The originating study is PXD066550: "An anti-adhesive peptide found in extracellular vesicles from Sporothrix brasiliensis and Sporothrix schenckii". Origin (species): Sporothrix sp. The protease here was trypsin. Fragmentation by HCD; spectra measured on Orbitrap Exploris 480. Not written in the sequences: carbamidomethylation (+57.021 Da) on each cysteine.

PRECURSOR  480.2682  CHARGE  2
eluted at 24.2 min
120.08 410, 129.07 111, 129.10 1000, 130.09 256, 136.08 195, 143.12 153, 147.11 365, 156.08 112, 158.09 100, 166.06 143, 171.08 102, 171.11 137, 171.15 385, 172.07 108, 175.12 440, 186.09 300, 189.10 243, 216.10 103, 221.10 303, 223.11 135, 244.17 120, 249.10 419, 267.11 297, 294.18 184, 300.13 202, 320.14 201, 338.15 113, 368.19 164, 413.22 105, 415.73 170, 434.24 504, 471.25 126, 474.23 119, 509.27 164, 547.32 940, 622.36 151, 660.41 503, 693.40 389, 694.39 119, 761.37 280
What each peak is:
| m/z | ion |
|---|---|
| 158.09 | y1-NH3 |
| 172.07 | b3 |
| 175.12 | y1 |
| 300.13 | b4 |
| 413.22 | b5 |
| 434.24 | y4 |
| 509.27 | b6-NH3 |
| 547.32 | y5 |
| 660.41 | y6 |
Top candidate: GGGQIISTAR 0.99
Modified residues: none | Error: +2.3 ppm | Intensity explained: 30% | Backbone bonds with an ion: 5 of 9 | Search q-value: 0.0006 | Neutral mass: 958.522 Da